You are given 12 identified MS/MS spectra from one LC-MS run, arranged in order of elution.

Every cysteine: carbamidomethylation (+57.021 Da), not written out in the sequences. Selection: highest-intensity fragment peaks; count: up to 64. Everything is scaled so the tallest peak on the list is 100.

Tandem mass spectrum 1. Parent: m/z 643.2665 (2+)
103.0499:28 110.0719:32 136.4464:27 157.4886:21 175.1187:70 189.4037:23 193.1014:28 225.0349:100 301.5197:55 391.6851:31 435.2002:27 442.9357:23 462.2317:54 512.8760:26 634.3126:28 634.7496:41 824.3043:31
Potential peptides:
* RYDCNDATDR, probability 0.90
Theoretical neutral mass: 1284.5153 Da; Explained intensity: 35%; Cleavages seen: 3 of 9; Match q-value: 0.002; From protein: L-threonylcarbamoyladenylate synthase (OGH68_25020, A0ABY6IBM8); Species: Streptomyces peucetius; Precursor neutral mass: 1284.518 Da
Annotation:
| m/z | ion |
|---|---|
| 175.1187 | y1 |
| 462.2317 | y4 |
| 634.7496 | precursor-NH3++ |
| 824.3043 | b6 |
| 435.2002 | b3 |

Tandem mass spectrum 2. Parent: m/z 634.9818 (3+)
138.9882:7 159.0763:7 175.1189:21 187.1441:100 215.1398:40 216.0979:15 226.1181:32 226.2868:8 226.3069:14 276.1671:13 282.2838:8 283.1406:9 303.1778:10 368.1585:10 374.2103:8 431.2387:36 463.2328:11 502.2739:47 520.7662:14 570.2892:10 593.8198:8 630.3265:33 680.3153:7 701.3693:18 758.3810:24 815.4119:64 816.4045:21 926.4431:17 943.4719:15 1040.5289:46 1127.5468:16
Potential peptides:
* TLASSTSQSPQGGAQAGAGAR, probability 0.99
Theoretical neutral mass: 1901.9191 Da; Explained intensity: 83%; Cleavages seen: 13 of 20; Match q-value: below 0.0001; Precursor neutral mass: 1901.924 Da
Annotation:
| m/z | ion |
|---|---|
| 187.1441 | a2 |
| 815.4119 | y10 |
| 502.2739 | y6 |
| 1040.5289 | y12 |
| 215.1398 | b2 |
| 431.2387 | y5 |
| 630.3265 | y7 |
| 226.1181 | PQ internal |
| 758.3810 | y9 |
| 175.1189 | y1 |
| 701.3693 | y8 |
| 926.4431 | y11-NH3 |
| 1127.5468 | y13 |
| 943.4719 | y11 |
| 216.0979 | SQ internal |
| 520.7662 | y12++ |
| 303.1778 | y3 |
| 283.1406 | PQG internal |
| 374.2103 | y4 |
| 159.0763 | AS internal |

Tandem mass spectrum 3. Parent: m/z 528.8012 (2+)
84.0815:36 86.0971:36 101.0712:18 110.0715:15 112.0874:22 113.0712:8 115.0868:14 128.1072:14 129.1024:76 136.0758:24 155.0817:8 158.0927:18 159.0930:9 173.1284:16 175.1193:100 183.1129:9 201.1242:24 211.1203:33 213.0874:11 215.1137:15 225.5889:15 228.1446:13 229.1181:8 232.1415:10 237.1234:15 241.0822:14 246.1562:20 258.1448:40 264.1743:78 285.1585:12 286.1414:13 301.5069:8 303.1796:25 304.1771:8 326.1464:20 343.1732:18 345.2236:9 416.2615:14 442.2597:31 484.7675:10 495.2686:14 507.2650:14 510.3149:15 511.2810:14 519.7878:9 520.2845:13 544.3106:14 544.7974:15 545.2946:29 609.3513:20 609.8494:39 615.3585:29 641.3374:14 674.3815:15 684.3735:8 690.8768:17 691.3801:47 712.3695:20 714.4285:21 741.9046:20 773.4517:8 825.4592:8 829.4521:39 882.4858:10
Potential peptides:
* ARDVAQALGR, probability 0.99
Theoretical neutral mass: 1055.5836 Da; Explained intensity: 39%; Cleavages seen: 7 of 9; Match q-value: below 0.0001; From protein: Prephenate dehydrogenase (OGH68_01265, A0ABY6HZU7); Species: Streptomyces peucetius; Precursor neutral mass: 1055.588 Da
Annotation:
| m/z | ion |
|---|---|
| 175.1193 | y1 |
| 829.4521 | y8 |
| 86.0971 | imm. L/I |
| 211.1203 | b2-NH3 |
| 615.3585 | y6 |
| 112.0874 | imm. R-NH3 |
| 714.4285 | y7 |
| 712.3695 | b7 |
| 326.1464 | b3-NH3 |
| 101.0712 | imm. Q |
| 343.1732 | b3 |
| 158.0927 | y1-NH3 |
| 215.1137 | y2-NH3 |
| 416.2615 | y4 |
| 495.2686 | b5-H2O |
| 641.3374 | b6 |
| 520.2845 | precursor-NH3++ |
| 228.1446 | b2 |
| 286.1414 | DVA internal |
| 882.4858 | b9 |
| 232.1415 | y2 |
| 484.7675 | y9-NH3++ |
| 519.7878 | precursor-H2O++ |
| 345.2236 | y3 |
| 825.4592 | b8 |

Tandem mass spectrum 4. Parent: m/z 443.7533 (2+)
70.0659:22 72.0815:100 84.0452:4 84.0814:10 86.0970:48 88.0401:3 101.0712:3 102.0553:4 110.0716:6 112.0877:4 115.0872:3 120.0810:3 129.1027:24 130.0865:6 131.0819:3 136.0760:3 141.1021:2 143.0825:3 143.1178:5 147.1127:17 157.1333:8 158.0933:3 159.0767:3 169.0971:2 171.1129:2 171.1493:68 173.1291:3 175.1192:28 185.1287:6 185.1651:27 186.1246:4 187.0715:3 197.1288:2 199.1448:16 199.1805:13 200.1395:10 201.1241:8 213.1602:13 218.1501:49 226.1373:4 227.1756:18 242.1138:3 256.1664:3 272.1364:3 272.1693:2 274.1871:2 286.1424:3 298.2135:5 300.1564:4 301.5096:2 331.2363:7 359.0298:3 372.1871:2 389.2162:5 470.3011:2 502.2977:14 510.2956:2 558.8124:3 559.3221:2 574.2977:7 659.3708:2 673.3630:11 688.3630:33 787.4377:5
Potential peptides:
* VVGEIVDR, probability 0.99
Theoretical neutral mass: 885.4920 Da; Explained intensity: 57%; Cleavages seen: 6 of 7; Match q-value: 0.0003; From protein: phosphoserine phosphatase (serB, A0ABY6I331); Species: Streptomyces peucetius; Precursor neutral mass: 885.492 Da
Annotation:
| m/z | ion |
|---|---|
| 72.0815 | imm. V |
| 171.1493 | a2 |
| 86.0970 | imm. L/I |
| 688.3630 | y6 |
| 175.1192 | y1 |
| 185.1651 | IV-CO internal |
| 199.1448 | b2 |
| 502.2977 | y4 |
| 213.1602 | IV internal |
| 389.2162 | y3 |
| 787.4377 | y7 |
| 112.0877 | imm. R-NH3 |
| 102.0553 | imm. E |
| 300.1564 | GEI internal |
| 84.0452 | imm. E-H2O |
| 187.0715 | GE internal |
| 159.0767 | GE-CO internal |
| 286.1424 | VGE internal |
| 158.0933 | y1-NH3 |
| 272.1364 | y2-H2O |
| 256.1664 | b3 |
| 88.0401 | imm. D |
| 372.1871 | y3-NH3 |

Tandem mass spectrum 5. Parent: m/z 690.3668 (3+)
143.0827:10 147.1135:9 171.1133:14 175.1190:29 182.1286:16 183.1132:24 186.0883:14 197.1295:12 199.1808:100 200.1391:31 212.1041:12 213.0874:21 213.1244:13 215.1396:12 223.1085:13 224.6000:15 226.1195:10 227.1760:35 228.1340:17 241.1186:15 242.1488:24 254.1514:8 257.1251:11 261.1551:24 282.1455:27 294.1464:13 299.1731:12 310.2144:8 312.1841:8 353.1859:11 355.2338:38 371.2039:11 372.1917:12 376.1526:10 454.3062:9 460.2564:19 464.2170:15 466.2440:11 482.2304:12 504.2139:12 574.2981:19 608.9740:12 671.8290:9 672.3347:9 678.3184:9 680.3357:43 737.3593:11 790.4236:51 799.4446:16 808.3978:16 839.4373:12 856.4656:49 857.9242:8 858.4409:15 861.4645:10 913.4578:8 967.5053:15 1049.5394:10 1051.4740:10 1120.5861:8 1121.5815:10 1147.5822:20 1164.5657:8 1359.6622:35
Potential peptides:
* LIQVAANPDYQGPNKAQNK, probability 0.99
Theoretical neutral mass: 2068.0702 Da; Explained intensity: 63%; Cleavages seen: 11 of 18; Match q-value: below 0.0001; Precursor neutral mass: 2068.079 Da
Annotation:
| m/z | ion |
|---|---|
| 199.1808 | a2 |
| 856.4656 | y8 |
| 680.3357 | y12++ |
| 355.2338 | b3 |
| 1359.6622 | y12 |
| 227.1760 | b2 |
| 200.1391 | KA internal |
| 261.1551 | y2 |
| 242.1488 | IQ internal |
| 213.0874 | PD internal |
| 1147.5822 | y10 |
| 574.2981 | y10++ |
| 460.2564 | y4 |
| 228.1340 | QV internal |
| 799.4446 | y7 |
| 808.3978 | y15++ |
| 967.5053 | y9-NH3 |
| 171.1133 | VA internal |
| 186.0883 | AN internal |
| 504.2139 | PDYQ internal |
| 212.1041 | NP internal |
| 372.1917 | y3-NH3 |
| 839.4373 | y8-NH3 |
| 299.1731 | QVA internal |
| 737.3593 | y13++ |
| 257.1251 | AAN internal |
| 371.2039 | y3-H2O |
| 143.0827 | AA internal |
| 376.1526 | PDY internal |
| 672.3347 | y12-NH3++ iso1 |
| 147.1135 | y1 |
| 671.8290 | y12-NH3++ |
| 454.3062 | b4 |
| 857.9242 | y16++ |
| 913.4578 | y17-NH3++ |

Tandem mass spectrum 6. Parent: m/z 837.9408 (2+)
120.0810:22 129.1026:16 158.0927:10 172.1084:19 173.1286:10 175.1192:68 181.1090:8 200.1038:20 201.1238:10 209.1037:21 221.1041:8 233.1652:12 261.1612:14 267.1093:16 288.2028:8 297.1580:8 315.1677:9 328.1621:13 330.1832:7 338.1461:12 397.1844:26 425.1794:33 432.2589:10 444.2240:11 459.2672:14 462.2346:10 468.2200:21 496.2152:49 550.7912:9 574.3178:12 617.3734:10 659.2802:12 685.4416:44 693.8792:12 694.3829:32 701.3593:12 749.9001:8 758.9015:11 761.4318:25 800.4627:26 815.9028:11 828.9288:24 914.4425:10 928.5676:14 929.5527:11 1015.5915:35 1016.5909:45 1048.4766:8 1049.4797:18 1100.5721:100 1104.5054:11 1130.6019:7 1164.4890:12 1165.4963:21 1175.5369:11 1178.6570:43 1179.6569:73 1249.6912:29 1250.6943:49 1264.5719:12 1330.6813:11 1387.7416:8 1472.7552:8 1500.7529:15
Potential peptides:
* SAEHAYSKDGGLAVLR with an M+1 precursor, probability 0.90
Theoretical neutral mass: 1672.8533 Da; Explained intensity: 52%; Cleavages seen: 9 of 15; Precursor neutral mass: 1673.867 Da (M+1 peak)
Annotation:
| m/z | ion |
|---|---|
| 1179.6569 | y11 iso1 |
| 175.1192 | y1 |
| 496.2152 | b5 |
| 1250.6943 | y12 iso1 |
| 1016.5909 | y10 iso1 |
| 685.4416 | y7 |
| 1178.6570 | y11 |
| 1015.5915 | y10 |
| 425.1794 | b4 |
| 694.3829 | y13++ iso1 |
| 1249.6912 | y12 |
| 800.4627 | y8 |
| 397.1844 | a4 |
| 828.9288 | precursor-NH3++ |
| 468.2200 | a5 |
| 928.5676 | y9 |
| 693.8792 | y13++ |
| 659.2802 | b6 |
| 338.1461 | AEH internal |
| 158.0927 | y1-NH3 |
| 288.2028 | y2 |

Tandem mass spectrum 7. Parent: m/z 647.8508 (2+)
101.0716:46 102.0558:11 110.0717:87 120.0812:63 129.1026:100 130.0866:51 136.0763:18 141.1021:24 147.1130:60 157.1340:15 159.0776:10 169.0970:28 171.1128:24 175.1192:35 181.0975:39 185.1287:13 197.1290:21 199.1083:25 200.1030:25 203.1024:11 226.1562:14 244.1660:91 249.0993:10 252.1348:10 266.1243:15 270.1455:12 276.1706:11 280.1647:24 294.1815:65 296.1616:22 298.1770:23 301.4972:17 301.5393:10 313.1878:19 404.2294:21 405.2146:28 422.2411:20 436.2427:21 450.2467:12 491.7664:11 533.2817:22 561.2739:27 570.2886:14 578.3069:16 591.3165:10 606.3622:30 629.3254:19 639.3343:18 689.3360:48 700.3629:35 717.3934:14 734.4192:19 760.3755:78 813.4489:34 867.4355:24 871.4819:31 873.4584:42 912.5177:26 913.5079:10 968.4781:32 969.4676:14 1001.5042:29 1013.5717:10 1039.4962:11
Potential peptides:
* [Gln->pyro-Glu]-QIAQHQAIQFK, probability 0.99
Theoretical neutral mass: 1293.6830 Da; Explained intensity: 59%; Cleavages seen: 8 of 10; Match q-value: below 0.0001; Precursor neutral mass: 1293.687 Da
Annotation:
| m/z | ion |
|---|---|
| 129.1026 | y1-H2O |
| 110.0717 | imm. H |
| 760.3755 | b7 |
| 294.1815 | y2 |
| 120.0812 | imm. F |
| 147.1130 | y1 |
| 130.0866 | y1-NH3 |
| 689.3360 | b6 |
| 101.0716 | imm. Q |
| 873.4584 | b8 |
| 871.4819 | y7 |
| 606.3622 | y5 |
| 405.2146 | y3-NH3 |
| 561.2739 | b5 |
| 200.1030 | AQ internal |
| 533.2817 | a5 |
| 296.1616 | b3 |
| 436.2427 | y7++ |
| 404.2294 | y3-H2O |
| 197.1290 | a2 |
| 422.2411 | y3 |
| 734.4192 | y6 |
| 313.1878 | IAQ internal |
| 639.3343 | precursor-NH3++ |
| 266.1243 | QH internal |
| 157.1340 | IA-CO internal |
| 717.3934 | y6-NH3 |
| 185.1287 | IA internal |
| 450.2467 | IAQH internal |
| 276.1706 | y2-H2O |

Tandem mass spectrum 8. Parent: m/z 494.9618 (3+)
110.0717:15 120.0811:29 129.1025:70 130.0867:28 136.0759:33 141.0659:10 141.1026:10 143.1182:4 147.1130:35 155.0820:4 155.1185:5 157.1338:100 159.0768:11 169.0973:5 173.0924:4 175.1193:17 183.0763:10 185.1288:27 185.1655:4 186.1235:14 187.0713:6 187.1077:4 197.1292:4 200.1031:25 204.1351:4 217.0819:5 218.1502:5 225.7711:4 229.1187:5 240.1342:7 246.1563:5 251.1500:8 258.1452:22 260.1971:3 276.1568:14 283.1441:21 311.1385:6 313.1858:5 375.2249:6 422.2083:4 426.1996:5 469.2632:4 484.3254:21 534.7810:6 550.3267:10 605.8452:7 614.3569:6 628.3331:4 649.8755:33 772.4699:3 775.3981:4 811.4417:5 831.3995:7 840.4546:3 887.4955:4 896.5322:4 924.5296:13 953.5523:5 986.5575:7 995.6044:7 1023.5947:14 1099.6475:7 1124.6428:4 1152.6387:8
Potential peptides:
* AIAQIVDRGALVEK, probability 0.99
Theoretical neutral mass: 1481.8566 Da; Explained intensity: 55%; Cleavages seen: 10 of 13; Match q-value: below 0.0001; Precursor neutral mass: 1481.864 Da
Annotation:
| m/z | ion |
|---|---|
| 157.1338 | a2 |
| 129.1025 | y1-H2O |
| 147.1130 | y1 |
| 649.8755 | y12++ |
| 130.0867 | y1-NH3 |
| 185.1288 | b2 |
| 200.1031 | AQ internal |
| 258.1452 | y2-H2O |
| 276.1568 | y2 |
| 924.5296 | b9 |
| 550.3267 | y10++ |
| 986.5575 | y9 |
| 1099.6475 | y10 |
| 605.8452 | y11-NH3++ |
| 614.3569 | y11++ |
| 375.2249 | y3 |
| 229.1187 | VE internal |
| 313.1858 | IAQ internal |
| 896.5322 | a9 |
| 887.4955 | y8 |
| 772.4699 | y7 |

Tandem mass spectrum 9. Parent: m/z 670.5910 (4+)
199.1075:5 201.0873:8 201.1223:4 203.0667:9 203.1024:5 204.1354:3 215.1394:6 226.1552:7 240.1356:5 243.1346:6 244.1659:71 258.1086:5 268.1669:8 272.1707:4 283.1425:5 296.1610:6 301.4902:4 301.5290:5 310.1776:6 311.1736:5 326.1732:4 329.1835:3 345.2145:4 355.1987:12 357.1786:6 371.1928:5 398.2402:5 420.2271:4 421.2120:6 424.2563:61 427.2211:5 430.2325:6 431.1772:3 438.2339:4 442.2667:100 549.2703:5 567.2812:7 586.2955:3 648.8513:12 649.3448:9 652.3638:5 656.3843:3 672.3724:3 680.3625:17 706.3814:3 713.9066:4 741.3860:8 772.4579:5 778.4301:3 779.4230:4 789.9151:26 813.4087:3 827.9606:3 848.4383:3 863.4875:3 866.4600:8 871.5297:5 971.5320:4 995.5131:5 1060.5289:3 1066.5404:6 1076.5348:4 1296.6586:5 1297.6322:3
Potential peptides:
* EAIEGGIEKADAAKTEAESVLEQYK, probability 0.90
Theoretical neutral mass: 2678.3287 Da; Explained intensity: 15%; Cleavages seen: 9 of 24; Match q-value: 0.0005; From protein: ATP synthase subunit b (atpF, A0ABY6IEN9); Species: Streptomyces peucetius; Precursor neutral mass: 2678.335 Da
Annotation:
| m/z | ion |
|---|---|
| 680.3625 | y5 |
| 201.0873 | b2 |
| 866.4600 | y7 |
| 567.2812 | y4 |
| 310.1776 | y2 |
| 1066.5404 | y9 |
| 296.1610 | b3-H2O |
| 421.2120 | y3-NH3 |
| 995.5131 | y8 |
| 549.2703 | y4-H2O |
| 779.4230 | y6 |
| 438.2339 | y3 |
| 420.2271 | y3-H2O |
| 848.4383 | y7-H2O |

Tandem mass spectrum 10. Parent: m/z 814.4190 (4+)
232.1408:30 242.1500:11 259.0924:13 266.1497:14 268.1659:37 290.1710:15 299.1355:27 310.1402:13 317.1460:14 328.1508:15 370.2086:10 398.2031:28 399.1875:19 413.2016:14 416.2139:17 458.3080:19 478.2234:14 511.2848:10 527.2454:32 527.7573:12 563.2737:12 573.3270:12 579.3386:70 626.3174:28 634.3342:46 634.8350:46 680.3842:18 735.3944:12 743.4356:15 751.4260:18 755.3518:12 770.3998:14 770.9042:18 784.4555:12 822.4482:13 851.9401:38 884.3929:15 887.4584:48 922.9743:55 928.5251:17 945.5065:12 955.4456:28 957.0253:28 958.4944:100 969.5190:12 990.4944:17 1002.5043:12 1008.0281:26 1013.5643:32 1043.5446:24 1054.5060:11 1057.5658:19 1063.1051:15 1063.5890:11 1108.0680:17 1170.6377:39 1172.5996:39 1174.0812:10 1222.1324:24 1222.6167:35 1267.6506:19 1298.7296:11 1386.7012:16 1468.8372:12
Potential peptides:
* VSVPTEAQVEEAVAAAYAVRDEFAATPAHVR, probability 0.99
Theoretical neutral mass: 3253.6368 Da; Explained intensity: 53%; Cleavages seen: 16 of 30; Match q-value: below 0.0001; From protein: Aldehyde dehydrogenase family protein (OGH68_26820, A0ABY6ICI6); Species: Streptomyces peucetius; Precursor neutral mass: 3253.647 Da
Annotation:
| m/z | ion |
|---|---|
| 958.4944 | y18++ |
| 579.3386 | y5 |
| 922.9743 | y17++ |
| 887.4584 | y16++ |
| 1172.5996 | y22++ |
| 851.9401 | y15++ |
| 268.1659 | b3-H2O |
| 1222.6167 | b12-H2O |
| 527.2454 | PTEAQ internal |
| 626.3174 | PTEAQV internal |
| 1008.0281 | y19++ |
| 1222.1324 | y23++ |
| 1043.5446 | y20++ |
| 399.1875 | PTEA internal |
| 751.4260 | y7 |
| 680.3842 | y6 |
| 770.9042 | y14++ iso1 |
| 1108.0680 | y21++ |
| 990.4944 | y28+++ |
| 290.1710 | y5++ |
| 328.1508 | PTE internal |
| 770.3998 | y14++ |
| 259.0924 | EE internal |
| 310.1402 | PTE-H2O internal |
| 822.4482 | y8 |
| 969.5190 | y9 |
| 242.1500 | AVA internal |

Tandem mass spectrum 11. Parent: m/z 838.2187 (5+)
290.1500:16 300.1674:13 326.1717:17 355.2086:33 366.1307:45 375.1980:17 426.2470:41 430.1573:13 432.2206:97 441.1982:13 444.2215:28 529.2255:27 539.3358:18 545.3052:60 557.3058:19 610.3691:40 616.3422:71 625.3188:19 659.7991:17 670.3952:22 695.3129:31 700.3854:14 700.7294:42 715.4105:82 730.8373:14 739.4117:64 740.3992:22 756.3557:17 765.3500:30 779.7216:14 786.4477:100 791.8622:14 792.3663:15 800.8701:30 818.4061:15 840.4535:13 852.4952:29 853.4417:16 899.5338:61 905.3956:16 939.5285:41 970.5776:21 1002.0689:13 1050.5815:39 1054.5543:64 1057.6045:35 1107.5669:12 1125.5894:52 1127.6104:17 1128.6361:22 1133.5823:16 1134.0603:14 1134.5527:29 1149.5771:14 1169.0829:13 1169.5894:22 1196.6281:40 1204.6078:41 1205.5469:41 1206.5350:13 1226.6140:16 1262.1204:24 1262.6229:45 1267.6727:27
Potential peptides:
* SYDPVEVEALKPEEIESMRDEALAAFAAADSLEALAHAK, probability 0.90
Theoretical neutral mass: 4186.0416 Da; Explained intensity: 30%; Cleavages seen: 13 of 38; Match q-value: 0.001; Precursor neutral mass: 4186.057 Da
Annotation:
| m/z | ion |
|---|---|
| 1054.5543 | y10 |
| 739.4117 | y7 |
| 1125.5894 | y11 |
| 366.1307 | b3 |
| 426.2470 | y4 |
| 939.5285 | y9 |
| 1196.6281 | y12 |
| 610.3691 | y6 |
| 355.2086 | y3 |
| 852.4952 | y8 |
| 1267.6727 | y13 |
| 625.3188 | PVEVEA internal |
| 557.3058 | y17+++ |
| 539.3358 | y5 |
| 326.1717 | PVE internal |
| 290.1500 | AAF internal |
| 441.1982 | DPVE internal |

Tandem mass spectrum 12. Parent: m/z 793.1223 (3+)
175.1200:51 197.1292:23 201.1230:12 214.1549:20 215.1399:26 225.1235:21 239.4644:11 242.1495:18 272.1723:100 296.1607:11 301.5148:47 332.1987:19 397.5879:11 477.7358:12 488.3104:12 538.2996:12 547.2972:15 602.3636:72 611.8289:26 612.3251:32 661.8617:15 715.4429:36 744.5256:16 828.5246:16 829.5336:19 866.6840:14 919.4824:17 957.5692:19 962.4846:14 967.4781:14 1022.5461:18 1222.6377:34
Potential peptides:
* ATQRPDPLTLEVVELIGTVVAR, probability 0.90
Theoretical neutral mass: 2376.3377 Da; Explained intensity: 40%; Cleavages seen: 7 of 21; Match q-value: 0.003; Precursor neutral mass: 2376.345 Da
Annotation:
| m/z | ion |
|---|---|
| 602.3636 | y6 |
| 175.1200 | y1 |
| 715.4429 | y7 |
| 1222.6377 | b11 |
| 612.3251 | b11++ iso1 |
| 611.8289 | b11++ |
| 957.5692 | y9 |
| 828.5246 | y8 |
| 547.2972 | b10++ |
| 538.2996 | b10-H2O++ |

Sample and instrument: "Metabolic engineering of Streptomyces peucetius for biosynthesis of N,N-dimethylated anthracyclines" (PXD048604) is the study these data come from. Material from Streptomyces peucetius subsp. caesius was analysed. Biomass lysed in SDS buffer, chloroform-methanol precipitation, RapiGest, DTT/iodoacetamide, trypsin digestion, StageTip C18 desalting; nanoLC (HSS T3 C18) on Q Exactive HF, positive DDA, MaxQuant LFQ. For digestion, trypsin was used. Instrument and fragmentation method: Q Exactive HF, HCD.